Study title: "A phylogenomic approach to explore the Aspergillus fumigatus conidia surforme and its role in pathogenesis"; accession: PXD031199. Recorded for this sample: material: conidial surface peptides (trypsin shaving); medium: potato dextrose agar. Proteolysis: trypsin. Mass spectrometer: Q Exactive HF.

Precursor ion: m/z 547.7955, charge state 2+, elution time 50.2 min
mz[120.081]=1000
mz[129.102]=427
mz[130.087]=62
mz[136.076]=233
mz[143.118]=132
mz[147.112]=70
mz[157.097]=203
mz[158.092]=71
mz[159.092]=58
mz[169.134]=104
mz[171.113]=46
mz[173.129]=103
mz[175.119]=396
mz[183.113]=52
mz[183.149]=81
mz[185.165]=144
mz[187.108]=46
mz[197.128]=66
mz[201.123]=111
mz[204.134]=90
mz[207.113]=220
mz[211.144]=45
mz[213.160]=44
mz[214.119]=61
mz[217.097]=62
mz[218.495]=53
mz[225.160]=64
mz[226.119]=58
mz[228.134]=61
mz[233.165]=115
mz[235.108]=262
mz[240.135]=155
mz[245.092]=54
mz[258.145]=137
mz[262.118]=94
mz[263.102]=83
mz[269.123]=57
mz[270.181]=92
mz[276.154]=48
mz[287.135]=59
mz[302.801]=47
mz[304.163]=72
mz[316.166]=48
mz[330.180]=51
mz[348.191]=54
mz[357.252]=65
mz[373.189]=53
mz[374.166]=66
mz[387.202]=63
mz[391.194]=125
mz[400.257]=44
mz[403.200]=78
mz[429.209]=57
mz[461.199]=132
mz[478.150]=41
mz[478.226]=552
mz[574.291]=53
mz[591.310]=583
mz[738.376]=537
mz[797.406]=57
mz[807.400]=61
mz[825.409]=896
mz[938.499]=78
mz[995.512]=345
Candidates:
#1 VGLSFISSER | 0.99
Modified residues: none; Chemical formula: C48H79N13O16; Intensity explained: 75%; Bonds covered: 9 of 9; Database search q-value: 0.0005; Order not fixed by the main ion series: none
Annotation:
m/z 120.081: imm(F)
m/z 129.102: a(2)
m/z 143.118: internal GL-CO
m/z 157.097: b(2)
m/z 158.092: y(1)-NH3
m/z 171.113: internal GL
m/z 173.129: internal LS-CO
m/z 175.119: y(1)
m/z 183.113: internal LS-H2O
m/z 201.123: internal LS
m/z 207.113: internal SF-CO
m/z 217.097: internal SF-H2O
m/z 235.108: internal SF
m/z 240.135: internal GLS-H2O
m/z 258.145: internal GLS
m/z 270.181: b(3)
m/z 287.135: y(2)-NH3
m/z 304.163: y(2)
m/z 330.180: internal LSF-H2O
m/z 348.191: internal LSF
m/z 374.166: y(3)-NH3
m/z 391.194: y(3)
m/z 461.199: y(4)-NH3
m/z 478.226: y(4)
m/z 591.310: y(5)
m/z 738.376: y(6)
m/z 807.400: y(7)-H2O
m/z 825.409: y(7)
m/z 938.499: y(8)
m/z 995.512: y(9)